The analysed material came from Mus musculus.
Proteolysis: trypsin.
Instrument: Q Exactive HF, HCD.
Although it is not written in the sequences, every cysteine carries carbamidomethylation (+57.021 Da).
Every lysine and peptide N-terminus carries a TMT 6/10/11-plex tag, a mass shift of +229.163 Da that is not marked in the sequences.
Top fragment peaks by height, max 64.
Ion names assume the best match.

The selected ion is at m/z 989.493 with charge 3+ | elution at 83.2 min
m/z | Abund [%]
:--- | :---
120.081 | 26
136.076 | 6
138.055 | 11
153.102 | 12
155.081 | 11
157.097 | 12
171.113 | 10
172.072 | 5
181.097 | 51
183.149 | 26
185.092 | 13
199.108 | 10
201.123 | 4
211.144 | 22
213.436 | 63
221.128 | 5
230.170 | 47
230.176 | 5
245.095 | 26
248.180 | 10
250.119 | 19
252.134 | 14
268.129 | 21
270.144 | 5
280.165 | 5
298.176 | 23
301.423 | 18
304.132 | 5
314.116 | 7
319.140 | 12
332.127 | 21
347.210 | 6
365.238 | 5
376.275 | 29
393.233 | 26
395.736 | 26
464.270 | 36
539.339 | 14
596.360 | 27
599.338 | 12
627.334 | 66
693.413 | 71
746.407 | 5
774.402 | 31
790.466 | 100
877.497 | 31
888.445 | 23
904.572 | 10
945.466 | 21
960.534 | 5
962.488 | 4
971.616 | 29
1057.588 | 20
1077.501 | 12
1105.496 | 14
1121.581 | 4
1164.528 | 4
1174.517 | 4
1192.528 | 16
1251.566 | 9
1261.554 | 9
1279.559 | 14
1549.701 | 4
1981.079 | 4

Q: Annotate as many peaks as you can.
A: 376.275 = y1 +K, 539.339 = y2 +Y, 596.360 = y3 +G, 693.413 = y4 +P, 347.210 = y4 2+, 790.466 = y5 +P, 395.736 = y5 2+, 877.497 = y6 +S, 1121.581 = y8 +PM[Oxidation], 393.233 = b1 +Y, 464.270 = b2 +A, 627.334 = b3 +Y, 774.402 = b4 +F, 888.445 = b5 +N, 945.466 = b6 +G, 1105.496 = b7 +C, 1192.528 = b8 +S, 1279.559 = b9 +S, 960.534 = y7-CH4SO, 1057.588 = y8-CH4SO, 1174.517 = b8-H2O, 1261.554 = b9-H2O, 365.238 = a1, 599.338 = a3, 746.407 = a4, 1077.501 = a7, 1164.528 = a8, 1251.566 = a9, 155.081 = int PG, 157.097 = int SP-CO, 171.113 = int PT-CO, 172.072 = int NG, 181.097 = int PT-H2O, 183.149 = int PL-CO, 185.092 = int SP, 199.108 = int PT, 201.123 = int LS, 211.144 = int PL, 245.095 = int PM[Oxidation], 252.134 = int PPG, 270.144 = int PTA, 280.165 = int PLS-H2O, 298.176 = int PLS, 314.116 = int SPM[Oxidation]-H2O, 319.140 = int FNG, 332.127 = int SPM[Oxidation], 120.081 = imm F, 136.076 = imm Y, 230.170 = cleaved tag

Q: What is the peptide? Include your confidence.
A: YAYFNGCSSPTAPLSPM[Oxidation]SPPGYK
Chance of being right: 99%

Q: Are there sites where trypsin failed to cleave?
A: No.

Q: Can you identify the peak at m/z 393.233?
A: m/z 393.233 is due to b1, that is, the first residue (Y), charge 1+.